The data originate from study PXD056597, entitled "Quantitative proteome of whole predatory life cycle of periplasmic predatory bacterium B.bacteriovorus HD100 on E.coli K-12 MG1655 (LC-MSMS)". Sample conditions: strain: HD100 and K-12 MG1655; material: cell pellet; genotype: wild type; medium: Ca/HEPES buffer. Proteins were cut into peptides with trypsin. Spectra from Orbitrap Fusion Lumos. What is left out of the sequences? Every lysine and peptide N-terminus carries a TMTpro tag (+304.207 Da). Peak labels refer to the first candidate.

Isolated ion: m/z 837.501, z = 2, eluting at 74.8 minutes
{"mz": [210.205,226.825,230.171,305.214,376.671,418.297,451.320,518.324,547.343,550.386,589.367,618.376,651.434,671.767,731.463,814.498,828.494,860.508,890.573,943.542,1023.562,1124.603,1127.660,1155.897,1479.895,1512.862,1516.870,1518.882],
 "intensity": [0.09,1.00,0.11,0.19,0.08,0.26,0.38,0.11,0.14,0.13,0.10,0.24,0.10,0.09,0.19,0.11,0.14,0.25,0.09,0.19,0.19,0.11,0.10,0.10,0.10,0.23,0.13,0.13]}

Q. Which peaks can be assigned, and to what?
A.
305.21  cleaved tag
418.30  b1+
451.32  y1+
547.34  b2+
550.39  y2+
618.38  b3+
651.43  y3+
731.46  b4+
814.50  y4+
828.49  precursor-H2O++
860.51  b5+
943.54  y5+
1023.56  b6+
1124.60  b7+
1127.66  y7+

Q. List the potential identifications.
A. IEAIEYTVK, very high

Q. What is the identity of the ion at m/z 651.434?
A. m/z 651.434 is identified as y3+, representing the last 3 residues (TVK), charge 1+.